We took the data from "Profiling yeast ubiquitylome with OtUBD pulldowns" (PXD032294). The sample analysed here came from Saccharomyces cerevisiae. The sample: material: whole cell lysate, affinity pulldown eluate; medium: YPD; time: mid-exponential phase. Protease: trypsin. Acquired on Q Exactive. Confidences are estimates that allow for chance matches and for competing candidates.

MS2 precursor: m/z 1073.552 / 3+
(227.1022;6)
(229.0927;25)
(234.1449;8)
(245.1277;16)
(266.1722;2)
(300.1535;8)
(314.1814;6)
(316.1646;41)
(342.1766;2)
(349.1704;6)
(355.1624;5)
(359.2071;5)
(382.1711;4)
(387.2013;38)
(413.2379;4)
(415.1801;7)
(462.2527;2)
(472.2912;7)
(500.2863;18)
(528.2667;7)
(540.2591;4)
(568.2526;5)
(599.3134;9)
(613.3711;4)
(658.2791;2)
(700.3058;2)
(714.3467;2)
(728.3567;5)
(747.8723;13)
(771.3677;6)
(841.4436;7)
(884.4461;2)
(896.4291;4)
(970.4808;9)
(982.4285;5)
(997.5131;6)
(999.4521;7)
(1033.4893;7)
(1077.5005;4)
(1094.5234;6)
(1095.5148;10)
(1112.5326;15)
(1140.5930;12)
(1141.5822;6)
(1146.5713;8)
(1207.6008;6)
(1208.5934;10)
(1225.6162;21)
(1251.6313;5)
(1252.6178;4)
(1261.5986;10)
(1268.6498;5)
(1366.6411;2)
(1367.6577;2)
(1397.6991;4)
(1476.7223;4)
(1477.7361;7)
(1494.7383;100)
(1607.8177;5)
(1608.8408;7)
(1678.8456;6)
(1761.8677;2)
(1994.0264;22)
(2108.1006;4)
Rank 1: NGGLGWDLDAIIPFAAIPEQGIELEHIDSK (high, 99%)
Monoisotopic mass: 3217.6295 Da | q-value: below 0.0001 | From protein: Fatty acid synthase subunit alpha (FAS2, P19097) | Position in protein: 758-787 | Organism: Saccharomyces cerevisiae | Measured neutral mass: 3217.634 Da | Order not fixed by the main ion series: N1-G3, G5-D7, L8-A10, P13-A15, G21-I22, S29-K30
Interpreted peaks: 234.1449 -> y2; 349.1704 -> y3; 462.2527 -> y4; 599.3134 -> y5; 728.3567 -> y6; 841.4436 -> y7; 970.4808 -> y8; 1140.5930 -> y10; 1268.6498 -> y11; 1397.6991 -> y12; 1494.7383 -> y13; 747.8723 -> y13 2+; 1607.8177 -> y14; 1678.8456 -> y15; 1994.0264 -> y18; 997.5131 -> y18 2+; 229.0927 -> b3; 342.1766 -> b4; 700.3058 -> b7; 999.4521 -> b10; 1112.5326 -> b11; 1225.6162 -> b12; 1251.6313 -> y11-NH3; 1476.7223 -> y13-H2O; 382.1711 -> b5-NH3; 568.2526 -> b6-NH3; 982.4285 -> b10-NH3; 1094.5234 -> b11-H2O; 1095.5148 -> b11-NH3; 1207.6008 -> b12-H2O; 1208.5934 -> b12-NH3; 314.1814 -> a4; 227.1022 -> int(PE); 245.1277 -> int(PF); 300.1535 -> int(LDA); 316.1646 -> int(PFA); 355.1624 -> int(PEQ); 387.2013 -> int(PFAA); 413.2379 -> int(LDAI); 415.1801 -> int(DLDA); 500.2863 -> int(PFAAI); 1477.7361 -> y13-H2O 13C